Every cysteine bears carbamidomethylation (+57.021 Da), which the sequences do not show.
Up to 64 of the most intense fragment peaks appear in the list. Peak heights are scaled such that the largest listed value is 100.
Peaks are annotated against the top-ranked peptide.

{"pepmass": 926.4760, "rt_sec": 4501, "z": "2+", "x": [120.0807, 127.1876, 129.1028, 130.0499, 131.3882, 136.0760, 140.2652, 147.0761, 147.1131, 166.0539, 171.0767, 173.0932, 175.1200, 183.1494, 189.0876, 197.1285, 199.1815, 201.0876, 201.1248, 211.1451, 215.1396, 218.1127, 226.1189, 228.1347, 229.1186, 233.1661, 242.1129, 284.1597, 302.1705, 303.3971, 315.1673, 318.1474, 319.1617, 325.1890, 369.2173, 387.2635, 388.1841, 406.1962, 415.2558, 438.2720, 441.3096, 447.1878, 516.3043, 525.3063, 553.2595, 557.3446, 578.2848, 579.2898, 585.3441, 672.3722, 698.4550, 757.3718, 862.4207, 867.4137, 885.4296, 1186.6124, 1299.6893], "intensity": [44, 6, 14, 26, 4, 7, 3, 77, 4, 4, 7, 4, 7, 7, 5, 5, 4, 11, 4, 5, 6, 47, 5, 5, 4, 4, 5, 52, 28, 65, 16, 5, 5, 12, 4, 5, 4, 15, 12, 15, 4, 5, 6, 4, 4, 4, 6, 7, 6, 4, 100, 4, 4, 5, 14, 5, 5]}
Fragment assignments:
y1	147.0761
b3-H2O	284.1597
y2	218.1127
Imm-F	120.0807
b3	302.1705
y1-NH3	130.0499
y4	406.1962
int(PINL)	438.2720
b4	415.2558
int(PIN)	325.1890
y2-NH3	201.0876
int(PI-CO)	183.1494
b2-H2O	171.0767
b5	516.3043
int(TL)	215.1396
int(PINLF)	585.3441
b12	1186.6124
int(PI)	211.1451
a4	387.2635
y3	319.1617
int(IN)	228.1347
b13	1299.6893
int(TL-H2O)	197.1285
b2	189.0876
b8-H2O	757.3718
int(PINLFS)	672.3722
y4-H2O	388.1841
b9	862.4207
y5	553.2595
int(TA)	173.0932
Peptide: STLITDGSSPINLFSTAQ
Reliability: almost certain
Also possible: none in contention
Molecular formula: C80H130N20O30
Error: +6.1 ppm
Explained intensity: 58%
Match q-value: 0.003
Protein match: Major vault protein (MVP, A0A2B4S2W7)
Protein positions: 863-880
Neutral mass: 1850.937 Da
Termini: one end was not made by the enzyme
Order not fixed by the main ion series: S1-T2, D6-S9, P10-N12

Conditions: Proteolysis: trypsin. Tandem mass spectra were obtained by HCD.